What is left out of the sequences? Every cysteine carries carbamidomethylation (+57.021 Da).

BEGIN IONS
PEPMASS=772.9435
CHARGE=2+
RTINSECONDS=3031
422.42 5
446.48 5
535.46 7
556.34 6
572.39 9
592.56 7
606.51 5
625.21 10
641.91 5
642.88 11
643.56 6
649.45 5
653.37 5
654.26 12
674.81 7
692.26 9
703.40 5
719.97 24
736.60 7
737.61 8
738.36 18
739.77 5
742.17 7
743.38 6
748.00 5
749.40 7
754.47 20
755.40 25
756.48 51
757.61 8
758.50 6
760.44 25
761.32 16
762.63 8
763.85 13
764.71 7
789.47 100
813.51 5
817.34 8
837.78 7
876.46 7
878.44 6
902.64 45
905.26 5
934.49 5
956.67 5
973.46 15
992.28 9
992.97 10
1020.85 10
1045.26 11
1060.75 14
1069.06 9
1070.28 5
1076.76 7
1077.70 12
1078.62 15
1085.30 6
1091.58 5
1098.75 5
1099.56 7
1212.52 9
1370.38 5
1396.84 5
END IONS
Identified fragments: 692.26: y6 | 789.47: y7 +P | 902.64: y8 +L | 973.46: y9 +A | 1060.75: y10 +S | 737.61: y15^2+ | 572.39: b7 | 756.48: b9 +AL | 1099.56: b12 +PFV | 1212.52: b13 +I | 956.67: y9-NH3 | 625.21: b8-H2O | 738.36: b9-H2O | 763.85: p-H2O^2+ | 757.61: b9 isotope
Best candidate: AAVTAASALPFVIGTR
Estimated probability: 99%
Mods: none
Chemical formula: C70H117N19O20
Monoisotopic mass: 1543.8722 Da
Cleavages seen: 8 of 15
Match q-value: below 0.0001
Precursor neutral mass: 1543.872 Da

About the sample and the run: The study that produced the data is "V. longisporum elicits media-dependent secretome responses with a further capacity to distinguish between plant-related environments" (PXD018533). The sample was prepared from Verticillium longisporum. Experimental condition: strain: Vl43; material: culture supernatant (exoproteome); medium: simulated xylem medium; time: 4 days in test medium after 4 days pre-culture. Proteolysis was carried out with trypsin. Fragment spectra were generated by CID and measured on LTQ Orbitrap Velos. MS2 resolution: low (0.5 m/z tolerance).